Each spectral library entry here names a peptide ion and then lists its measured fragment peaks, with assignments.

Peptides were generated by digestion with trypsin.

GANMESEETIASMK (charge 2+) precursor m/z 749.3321
104.053; 2.2 (imm(M)) / 110.072; 2.4 / 129.066; 12.9 (b2) / 129.103; 10.0 (y1-H2O) / 130.087; 8.7 (y1-NH3) / 147.113; 13.8 (y1) / 170.093; 14.6 / 186.087; 2.2 (AN internal)
198.086; 2.0 / 210.026; 4.1 / 215.115; 3.8 (a3) / 218.096; 13.1 (NM-CO internal) / 229.065; 7.1 / 234.993; 2.1 / 243.109; 55.8 (b3) / 243.134; 2.1
244.091; 2.0 / 246.090; 11.9 (NM internal) / 261.090; 7.2 (ME internal) / 278.154; 13.3 (y2) / 281.124; 7.2 / 298.151; 35.0 / 309.119; 1.9 / 327.130; 7.2
354.141; 4.1 / 357.125; 2.0 (b4-NH3) / 358.106; 5.0 / 365.185; 33.4 (y3) / 374.149; 9.2 (b4) / 375.136; 5.7 (NME internal) / 392.155; 5.3 / 418.211; 2.4 (y4-H2O)
427.195; 5.8 / 429.164; 2.7 / 436.223; 38.8 (y4) / 440.160; 5.7 / 447.178; 3.2 / 458.171; 9.4 / 468.154; 2.6 / 485.180; 6.3 (b5-H2O)
486.166; 13.2 (b5-NH3) / 503.189; 5.6 (b5) / 542.245; 2.6 / 549.305; 9.4 (y5) / 613.284; 2.2 / 650.355; 20.6 (y6) / 651.350; 2.7 / 700.313; 2.0
731.814; 1.8 / 740.325; 4.5 (prec-H2O²⁺) / 779.399; 22.2 (y7) / 890.430; 4.7 (y8-H2O) / 894.451; 2.1 / 908.441; 23.7 (y8) / 977.456; 7.2 (y9-H2O) / 995.472; 100.0 (y9)
997.464; 5.3 / 1106.501; 21.1 (y10-H2O) / 1107.491; 6.2 (y10-NH3) / 1124.515; 60.6 (y10) / 1134.482; 1.9 / 1255.555; 17.2 (y11) / 1256.543; 7.8 / 1352.554; 2.0
Match probability: 99%

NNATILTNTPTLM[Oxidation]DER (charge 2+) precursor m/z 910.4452
136.043; 4.6 / 142.801; 5.4 / 143.957; 5.5 / 147.113; 5.7 / 184.072; 8.6 / 187.146; 6.4 / 212.066; 16.8 (b2-NH3) / 229.094; 53.7 (b2)
236.860; 5.6 / 244.188; 5.8 / 285.745; 6.4 / 299.336; 6.0 / 300.130; 42.5 (b3) / 304.160; 33.6 (y2) / 357.579; 6.5 / 366.143; 11.1
383.167; 100.0 (b4-H2O) / 384.155; 8.5 (b4-NH3) / 401.179; 40.3 (b4) / 444.330; 7.9 / 461.677; 8.4 / 479.222; 9.6 / 496.250; 57.6 (b5-H2O) / 500.561; 7.8
504.616; 7.3 / 514.267; 11.7 (b5) / 550.811; 8.0 / 813.410; 12.7 (y7-CH4SO) / 838.013; 9.0 / 877.412; 46.9 (y7) / 1092.508; 13.8 (y9) / 1129.560; 31.9 (y10-CH4SO)
1130.546; 28.4 / 1176.507; 11.3 / 1193.552; 40.8 (y10) / 1242.638; 30.2 (y11-CH4SO) / 1243.632; 43.0 (y11-CH4SO isotope) / 1289.624; 10.7 / 1306.635; 46.5 (y11) / 1307.653; 51.1
1308.628; 30.5 / 1355.741; 10.1
Match probability: 99%

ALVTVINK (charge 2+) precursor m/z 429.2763
59.752; 1.1 / 60.144; 1.2 / 70.066; 4.9 / 71.238; 1.0 / 72.078; 2.3 / 72.082; 39.5 (imm(V)) / 74.061; 1.4 (imm(T)) / 84.045; 4.6
84.081; 7.0 (imm(K-NH3)) / 86.097; 68.5 (imm(L/I)) / 98.985; 7.5 / 110.071; 1.9 / 120.081; 2.0 / 123.113; 1.4 / 129.103; 10.2 (y1-H2O) / 130.086; 2.5 (y1-NH3)
136.076; 2.7 / 140.372; 1.2 / 147.113; 5.3 (y1) / 157.134; 100.0 (a2) / 168.459; 1.4 / 173.129; 10.4 (VT-CO internal) / 183.112; 2.2 (VT-H2O internal) / 185.129; 34.7 (b2)
185.165; 7.4 (LV-CO internal) / 199.180; 1.5 / 201.123; 10.6 (VT internal) / 213.160; 2.1 (LV internal) / 226.119; 2.1 / 239.175; 2.3 / 243.145; 1.4 (y2-H2O) / 244.130; 5.9 (y2-NH3)
261.156; 23.4 (y2) / 282.181; 12.6 (VTV-H2O internal) / 283.180; 1.4 / 300.192; 2.2 (VTV internal) / 312.179; 5.2 / 328.212; 1.6 (y6-H2O²⁺) / 374.241; 17.6 (y3) / 385.284; 2.1
392.769; 1.4 / 473.309; 8.1 (y4) / 574.354; 7.4 (y5) / 673.421; 2.2 (y6) / 753.985; 1.3 / 782.181; 1.6
Match probability: 99%